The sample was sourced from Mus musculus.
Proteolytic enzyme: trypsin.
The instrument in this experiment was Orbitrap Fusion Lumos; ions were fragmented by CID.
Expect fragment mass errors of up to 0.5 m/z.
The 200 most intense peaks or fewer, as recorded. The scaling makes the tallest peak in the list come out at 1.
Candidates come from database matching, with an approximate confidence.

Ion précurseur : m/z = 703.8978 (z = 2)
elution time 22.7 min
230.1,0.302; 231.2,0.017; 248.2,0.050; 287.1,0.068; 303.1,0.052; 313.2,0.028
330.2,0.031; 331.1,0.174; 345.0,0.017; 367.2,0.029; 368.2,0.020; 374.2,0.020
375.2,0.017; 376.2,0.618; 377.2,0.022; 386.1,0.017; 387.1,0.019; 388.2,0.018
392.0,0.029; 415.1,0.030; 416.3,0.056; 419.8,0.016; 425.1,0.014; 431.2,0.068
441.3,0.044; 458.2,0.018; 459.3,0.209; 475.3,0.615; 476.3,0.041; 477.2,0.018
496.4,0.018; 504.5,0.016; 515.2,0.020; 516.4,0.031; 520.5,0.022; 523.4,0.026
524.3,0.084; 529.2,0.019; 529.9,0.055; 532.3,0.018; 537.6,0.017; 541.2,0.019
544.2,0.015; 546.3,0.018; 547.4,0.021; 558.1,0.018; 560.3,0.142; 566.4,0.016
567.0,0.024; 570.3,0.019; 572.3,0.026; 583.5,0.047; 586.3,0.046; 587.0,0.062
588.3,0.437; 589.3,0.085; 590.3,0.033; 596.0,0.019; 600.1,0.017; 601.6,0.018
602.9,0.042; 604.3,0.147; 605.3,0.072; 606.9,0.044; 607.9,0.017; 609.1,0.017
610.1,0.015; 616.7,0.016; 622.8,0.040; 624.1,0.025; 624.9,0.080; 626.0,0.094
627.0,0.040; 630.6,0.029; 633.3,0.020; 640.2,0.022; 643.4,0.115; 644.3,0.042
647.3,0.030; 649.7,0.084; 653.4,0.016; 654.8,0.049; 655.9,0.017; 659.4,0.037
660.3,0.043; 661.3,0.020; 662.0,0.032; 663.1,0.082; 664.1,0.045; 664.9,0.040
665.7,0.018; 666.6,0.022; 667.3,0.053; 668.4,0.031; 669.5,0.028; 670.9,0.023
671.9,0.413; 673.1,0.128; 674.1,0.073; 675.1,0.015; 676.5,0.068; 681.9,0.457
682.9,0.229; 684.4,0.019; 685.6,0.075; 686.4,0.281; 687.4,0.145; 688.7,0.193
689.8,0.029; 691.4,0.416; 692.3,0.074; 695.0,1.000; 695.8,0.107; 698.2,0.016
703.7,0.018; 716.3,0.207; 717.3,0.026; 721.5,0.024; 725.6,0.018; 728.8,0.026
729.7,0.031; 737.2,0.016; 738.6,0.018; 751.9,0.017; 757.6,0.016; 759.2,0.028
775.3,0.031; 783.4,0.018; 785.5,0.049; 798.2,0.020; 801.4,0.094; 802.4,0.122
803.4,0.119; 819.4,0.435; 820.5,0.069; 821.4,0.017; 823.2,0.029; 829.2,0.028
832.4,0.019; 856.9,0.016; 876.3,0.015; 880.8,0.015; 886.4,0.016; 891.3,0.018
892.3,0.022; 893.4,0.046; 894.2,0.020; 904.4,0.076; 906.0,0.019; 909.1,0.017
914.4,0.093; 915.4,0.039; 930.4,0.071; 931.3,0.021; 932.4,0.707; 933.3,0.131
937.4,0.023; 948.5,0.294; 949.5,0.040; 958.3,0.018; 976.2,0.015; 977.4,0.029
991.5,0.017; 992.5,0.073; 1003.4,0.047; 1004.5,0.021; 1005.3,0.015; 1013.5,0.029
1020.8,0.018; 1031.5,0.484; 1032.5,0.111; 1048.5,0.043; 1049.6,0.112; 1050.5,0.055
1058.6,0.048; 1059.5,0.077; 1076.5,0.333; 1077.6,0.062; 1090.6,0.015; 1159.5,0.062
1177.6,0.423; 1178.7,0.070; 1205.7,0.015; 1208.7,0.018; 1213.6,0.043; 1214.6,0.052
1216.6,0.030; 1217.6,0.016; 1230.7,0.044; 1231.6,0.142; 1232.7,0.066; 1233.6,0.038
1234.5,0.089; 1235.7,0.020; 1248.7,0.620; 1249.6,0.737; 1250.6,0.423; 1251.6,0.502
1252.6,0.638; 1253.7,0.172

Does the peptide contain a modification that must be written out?
Yes; a TMT 6/10/11-plex tag on the N-terminus and a TMT 6/10/11-plex tag on K8.

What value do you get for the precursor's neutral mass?
The expression (m/z − 1.00728) × 2 evaluates to 1405.781 Da.

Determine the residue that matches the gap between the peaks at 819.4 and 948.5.
Observed difference: 129.1. Matching residue: glutamate (E). Residue mass: 129.0.

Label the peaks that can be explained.
m/z 376.2: y1
m/z 475.3: y2
m/z 604.3: y3
m/z 691.4: y4
m/z 819.4: y5
m/z 948.5: y6
m/z 1076.5: y7
m/z 331.1: b1
m/z 459.3: b2
m/z 588.3: b3
m/z 716.3: b4
m/z 803.4: b5
m/z 932.4: b6
m/z 1031.5: b7
m/z 801.4: y5-H2O
m/z 802.4: y5-NH3
m/z 1058.6: y7-H2O
m/z 1059.5: y7-NH3
m/z 441.3: b2-H2O
m/z 914.4: b6-H2O
m/z 1013.5: b7-H2O
m/z 303.1: a1
m/z 431.2: a2
m/z 560.3: a3
m/z 695.0: precursor-H2O 2+
m/z 377.2: y1 isotope
m/z 476.3: y2 isotope
m/z 589.3: b3 isotope
m/z 605.3: y3 isotope
m/z 692.3: y4 isotope
m/z 717.3: b4 isotope
m/z 820.5: y5 isotope
m/z 933.3: b6 isotope
m/z 949.5: y6 isotope
m/z 1032.5: b7 isotope
m/z 1077.6: y7 isotope

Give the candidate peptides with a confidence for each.
(tmt)-TQEQSEVK(tmt)
Certainty: 99%

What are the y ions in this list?
y1, y2, y3, y4, y5, y6 and y7.

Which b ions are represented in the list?
b1, b2, b3, b4, b5, b6 and b7.